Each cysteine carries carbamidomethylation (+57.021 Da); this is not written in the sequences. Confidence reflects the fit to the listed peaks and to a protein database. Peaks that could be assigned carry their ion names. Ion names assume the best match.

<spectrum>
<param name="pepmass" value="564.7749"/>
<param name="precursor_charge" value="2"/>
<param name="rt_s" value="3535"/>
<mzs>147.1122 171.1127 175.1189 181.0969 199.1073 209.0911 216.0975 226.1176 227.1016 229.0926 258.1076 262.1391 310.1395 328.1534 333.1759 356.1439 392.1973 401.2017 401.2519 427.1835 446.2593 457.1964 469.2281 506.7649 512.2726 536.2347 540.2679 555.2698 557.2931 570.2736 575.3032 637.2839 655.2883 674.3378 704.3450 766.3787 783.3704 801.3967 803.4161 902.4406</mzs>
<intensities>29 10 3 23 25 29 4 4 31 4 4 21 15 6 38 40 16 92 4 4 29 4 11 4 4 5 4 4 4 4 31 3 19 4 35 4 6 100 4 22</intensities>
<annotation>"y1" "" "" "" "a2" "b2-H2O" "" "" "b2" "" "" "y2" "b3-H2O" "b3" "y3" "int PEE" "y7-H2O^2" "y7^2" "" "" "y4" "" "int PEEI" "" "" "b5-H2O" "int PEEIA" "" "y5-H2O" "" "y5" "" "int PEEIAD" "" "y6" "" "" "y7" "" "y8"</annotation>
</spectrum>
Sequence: EPTPEEIADK
Conf.: 99%
Modifications: none | Formula: C48H77N11O20 | Monoisotopic mass: 1127.5346 Da | Precursor mass error: +0.5 ppm | Backbone bonds with an ion: 8 of 9 | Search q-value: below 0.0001 | Neutral mass: 1127.535 Da | Order taken from the database: E1-P2

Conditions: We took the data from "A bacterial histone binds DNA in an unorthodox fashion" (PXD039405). Digestion of the proteins employed trypsin. For these spectra the fragmentation method was HCD.